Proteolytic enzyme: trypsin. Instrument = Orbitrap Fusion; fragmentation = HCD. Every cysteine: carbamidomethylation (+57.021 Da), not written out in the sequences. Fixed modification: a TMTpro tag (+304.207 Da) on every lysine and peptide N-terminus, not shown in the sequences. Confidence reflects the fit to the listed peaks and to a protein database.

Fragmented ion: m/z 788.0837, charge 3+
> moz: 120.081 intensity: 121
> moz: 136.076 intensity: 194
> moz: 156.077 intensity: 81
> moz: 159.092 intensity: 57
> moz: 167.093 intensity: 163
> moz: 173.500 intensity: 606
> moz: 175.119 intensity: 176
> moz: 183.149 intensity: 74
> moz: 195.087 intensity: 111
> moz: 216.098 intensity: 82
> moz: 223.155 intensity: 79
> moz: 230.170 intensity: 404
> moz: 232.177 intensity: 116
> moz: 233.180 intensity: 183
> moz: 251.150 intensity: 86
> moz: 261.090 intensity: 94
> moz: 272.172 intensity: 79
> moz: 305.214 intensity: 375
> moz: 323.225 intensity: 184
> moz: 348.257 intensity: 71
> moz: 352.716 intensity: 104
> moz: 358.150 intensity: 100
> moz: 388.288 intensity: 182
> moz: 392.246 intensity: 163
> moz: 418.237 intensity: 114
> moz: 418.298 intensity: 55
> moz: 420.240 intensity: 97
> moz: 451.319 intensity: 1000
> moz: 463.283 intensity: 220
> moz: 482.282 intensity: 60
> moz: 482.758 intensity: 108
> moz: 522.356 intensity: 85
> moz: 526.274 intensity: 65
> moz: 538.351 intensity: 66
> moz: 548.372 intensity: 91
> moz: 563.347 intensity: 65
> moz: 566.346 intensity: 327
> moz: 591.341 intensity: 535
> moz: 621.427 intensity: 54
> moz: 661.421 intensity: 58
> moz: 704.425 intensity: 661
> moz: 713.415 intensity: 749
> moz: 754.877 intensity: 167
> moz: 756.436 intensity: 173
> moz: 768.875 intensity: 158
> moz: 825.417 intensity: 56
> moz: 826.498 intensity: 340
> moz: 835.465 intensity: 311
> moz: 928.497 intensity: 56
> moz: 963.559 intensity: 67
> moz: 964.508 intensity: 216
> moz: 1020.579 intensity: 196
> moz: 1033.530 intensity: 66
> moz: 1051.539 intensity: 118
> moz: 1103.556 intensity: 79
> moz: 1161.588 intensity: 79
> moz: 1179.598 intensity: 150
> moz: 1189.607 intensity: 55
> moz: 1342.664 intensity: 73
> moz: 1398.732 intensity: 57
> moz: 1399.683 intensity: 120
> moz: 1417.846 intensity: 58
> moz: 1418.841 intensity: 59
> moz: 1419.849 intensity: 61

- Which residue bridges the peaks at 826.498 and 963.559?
  They sit 137.061 apart, and that matches histidine (H) (residue mass 137.059).

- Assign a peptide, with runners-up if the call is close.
  SAQIMESQYGHLFDK, 0.99

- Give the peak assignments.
  120.081: immonium F
136.076: immonium Y
167.093: internal-GH-CO
195.087: internal-GH
216.098: internal-SQ
223.155: internal-HL-CO
251.150: internal-HL
261.090: internal-ME
305.214: tag ion
358.150: internal-YGH
392.246: b1
451.319: y1
463.283: b2
482.282: y5++
563.347: a3
566.346: y2
591.341: b3
704.425: b4
713.415: y3
768.875: b11++
825.417: b12++
826.498: y4
835.465: b5
963.559: y5
964.508: b6
1020.579: y6
1033.530: b7-H2O
1051.539: b7
1161.588: b8-H2O
1179.598: b8
1342.664: b9
1398.732: y9
1399.683: b10

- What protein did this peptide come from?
  MAGUK p55 subfamily member 7 (Mpp7, Q5U2Y3), residues 527 to 541.

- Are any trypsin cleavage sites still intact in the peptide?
  Missed cleavages: none.

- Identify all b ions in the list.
  b1, b2, b3, b4, b5, b6, b7, b8, b9, b10, b11 and b12.

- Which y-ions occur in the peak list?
  y1, y2, y3, y4, y5, y6 and y9.